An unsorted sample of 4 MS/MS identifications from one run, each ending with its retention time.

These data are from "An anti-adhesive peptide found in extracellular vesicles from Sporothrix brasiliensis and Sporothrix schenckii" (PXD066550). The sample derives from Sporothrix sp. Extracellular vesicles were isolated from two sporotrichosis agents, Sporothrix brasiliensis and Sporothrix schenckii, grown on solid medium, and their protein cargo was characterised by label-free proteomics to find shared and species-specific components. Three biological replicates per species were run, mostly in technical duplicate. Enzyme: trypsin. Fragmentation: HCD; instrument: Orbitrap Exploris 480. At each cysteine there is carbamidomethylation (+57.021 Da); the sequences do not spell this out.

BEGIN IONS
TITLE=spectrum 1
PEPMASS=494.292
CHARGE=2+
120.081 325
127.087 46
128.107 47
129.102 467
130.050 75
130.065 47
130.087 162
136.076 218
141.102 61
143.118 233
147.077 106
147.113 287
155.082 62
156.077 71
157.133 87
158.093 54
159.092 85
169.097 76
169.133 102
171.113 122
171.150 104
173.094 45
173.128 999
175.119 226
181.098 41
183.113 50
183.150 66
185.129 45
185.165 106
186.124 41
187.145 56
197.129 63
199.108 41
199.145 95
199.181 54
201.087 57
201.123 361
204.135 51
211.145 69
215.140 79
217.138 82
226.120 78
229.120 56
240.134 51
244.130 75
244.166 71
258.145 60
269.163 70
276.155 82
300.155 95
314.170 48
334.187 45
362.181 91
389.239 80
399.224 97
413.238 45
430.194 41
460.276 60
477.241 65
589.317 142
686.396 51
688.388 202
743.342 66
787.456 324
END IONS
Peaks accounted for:
* 147.113 = y1 +K
* 276.155 = y2 +E
* 389.239 = y3 +L
* 460.276 = y4 +A
* 589.317 = y5 +E
* 688.388 = y6 +V
* 787.456 = y7 +V
* 201.123 = b2 +SI
* 129.102 = y1-18
* 130.087 = y1-17
* 258.145 = y2-18
* 183.113 = b2-18
* 173.128 = a2
* 300.155 = internal VEA
* 314.170 = internal EAL
* 399.224 = internal VVEA
* 413.238 = internal VEAL
Candidates:
1. SIVVEALEK: 99%
RT: 54.0 min

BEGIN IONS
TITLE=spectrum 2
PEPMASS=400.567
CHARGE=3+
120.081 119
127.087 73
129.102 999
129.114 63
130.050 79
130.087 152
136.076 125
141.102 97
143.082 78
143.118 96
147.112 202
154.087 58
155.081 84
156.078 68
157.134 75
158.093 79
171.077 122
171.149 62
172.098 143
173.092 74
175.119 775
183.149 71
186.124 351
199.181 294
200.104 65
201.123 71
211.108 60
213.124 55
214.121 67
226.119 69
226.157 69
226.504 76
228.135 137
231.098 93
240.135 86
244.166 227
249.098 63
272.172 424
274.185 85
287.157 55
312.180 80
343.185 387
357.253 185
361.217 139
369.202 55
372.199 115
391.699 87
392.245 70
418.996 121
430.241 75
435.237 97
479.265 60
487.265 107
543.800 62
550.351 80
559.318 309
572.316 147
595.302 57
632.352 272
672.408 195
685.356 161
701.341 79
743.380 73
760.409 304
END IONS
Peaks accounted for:
* 175.119 = y1 +R
* 632.352 = y5
* 760.409 = y6 +Q
* 430.241 = y7^2 +V
* 487.265 = y8^2 +N
* 543.800 = y9^2 +L
* 158.093 = y1-17
* 743.380 = y6-17
* 372.199 = y6-17^2
* 199.181 = a2
* 129.114 = immonium R
Candidates:
1. LLNVQSQNKR: 99%
RT: 20.1 min

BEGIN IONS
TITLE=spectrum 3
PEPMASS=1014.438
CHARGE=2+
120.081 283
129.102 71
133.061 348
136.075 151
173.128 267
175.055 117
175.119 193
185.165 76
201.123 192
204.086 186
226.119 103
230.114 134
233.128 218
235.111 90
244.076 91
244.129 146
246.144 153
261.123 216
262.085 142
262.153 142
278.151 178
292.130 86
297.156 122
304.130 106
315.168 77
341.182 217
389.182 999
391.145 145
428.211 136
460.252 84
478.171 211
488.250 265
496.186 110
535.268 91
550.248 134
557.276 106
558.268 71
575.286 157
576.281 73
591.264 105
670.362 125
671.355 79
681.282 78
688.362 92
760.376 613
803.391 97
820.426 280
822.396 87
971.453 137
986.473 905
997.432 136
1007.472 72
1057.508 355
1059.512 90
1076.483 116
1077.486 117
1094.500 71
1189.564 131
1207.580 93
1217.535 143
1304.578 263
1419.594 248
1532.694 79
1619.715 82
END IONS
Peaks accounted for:
* 175.119 = y1 +R
* 262.153 = y2 +S
* 535.268 = y4 +CI
* 760.376 = y6 +PQ
* 986.473 = y8 +PE
* 1057.508 = y9 +A
* 1217.535 = y10 +C
* 1304.578 = y11 +S
* 1419.594 = y12 +D
* 1532.694 = y13 +L
* 1619.715 = y14 +S
* 175.055 = b1 +(+43.01)-M
* 262.085 = b2 +S
* 496.186 = b4 +FS
* 244.076 = b2-18
* 391.145 = b3-18
* 478.171 = b4-18
* 591.264 = b5-18
* 120.081 = immonium F
Candidates:
1. (+43.01)-MSFSLDSCAPEPQCISR: 85%
2. something unlisted: 15%
RT: 83.1 min

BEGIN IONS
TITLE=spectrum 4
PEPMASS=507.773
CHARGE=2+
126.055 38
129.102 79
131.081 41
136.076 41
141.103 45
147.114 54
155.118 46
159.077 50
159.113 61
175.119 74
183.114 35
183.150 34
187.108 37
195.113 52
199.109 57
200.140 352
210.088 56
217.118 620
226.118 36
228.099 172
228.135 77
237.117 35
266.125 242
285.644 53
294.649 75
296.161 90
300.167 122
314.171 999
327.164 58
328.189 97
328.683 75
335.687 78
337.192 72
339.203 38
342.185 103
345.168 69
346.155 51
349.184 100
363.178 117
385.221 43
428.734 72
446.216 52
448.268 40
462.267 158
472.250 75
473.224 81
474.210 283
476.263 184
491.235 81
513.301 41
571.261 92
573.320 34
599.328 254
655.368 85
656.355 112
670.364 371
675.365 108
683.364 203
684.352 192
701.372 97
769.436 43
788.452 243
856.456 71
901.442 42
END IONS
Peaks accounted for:
* 175.119 = y1 +R
* 349.184 = y3 +SS
* 462.267 = y4 +L
* 599.328 = y5 +H
* 300.167 = y5^2
* 670.364 = y6 +A
* 335.687 = y6^2
* 769.436 = y7 +V
* 385.221 = y7^2
* 856.456 = y8 +S
* 428.734 = y8^2
* 472.250 = y9^2 +S
* 159.077 = b2 +AS
* 228.099 = b3-18
* 327.164 = b4-18
* 131.081 = a2
Candidates:
1. ASSVAHLSSR: 99%
RT: 27.4 min